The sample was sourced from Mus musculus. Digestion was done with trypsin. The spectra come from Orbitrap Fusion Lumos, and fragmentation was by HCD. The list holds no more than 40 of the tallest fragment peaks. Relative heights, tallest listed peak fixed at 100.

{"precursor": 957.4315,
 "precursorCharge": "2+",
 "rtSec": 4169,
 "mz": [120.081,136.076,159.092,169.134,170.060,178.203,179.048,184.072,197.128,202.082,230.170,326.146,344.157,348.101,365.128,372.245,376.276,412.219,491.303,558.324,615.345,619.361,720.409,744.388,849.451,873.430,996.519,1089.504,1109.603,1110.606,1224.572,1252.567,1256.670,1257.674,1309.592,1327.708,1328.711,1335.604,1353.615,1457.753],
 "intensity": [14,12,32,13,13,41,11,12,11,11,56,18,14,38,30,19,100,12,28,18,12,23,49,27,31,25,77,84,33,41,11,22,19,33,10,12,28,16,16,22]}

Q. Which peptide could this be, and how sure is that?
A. (+229.16)-AAWGEETDYTPVWC(+57.02)
Estimated probability: 0.99
Alternatives: -

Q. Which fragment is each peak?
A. 136.08: imm. Y | 159.09: imm. W | 179.05: y1 | 230.17: cleaved tag | 365.13: y2 | 372.25: b2 | 558.32: b3 | 615.35: b4 | 744.39: b5 | 873.43: b6 | 1089.50: b8 | 1224.57: a9 | 1252.57: b9 | 1335.60: b10-H2O | 1353.62: b10

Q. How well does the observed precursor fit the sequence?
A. A theoretical m/z of 957.4325 puts the error at -1.0 ppm.

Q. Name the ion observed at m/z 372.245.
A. You are looking at b2 at m/z 372.245, which corresponds to the first 2 residues (AA), charge 1+.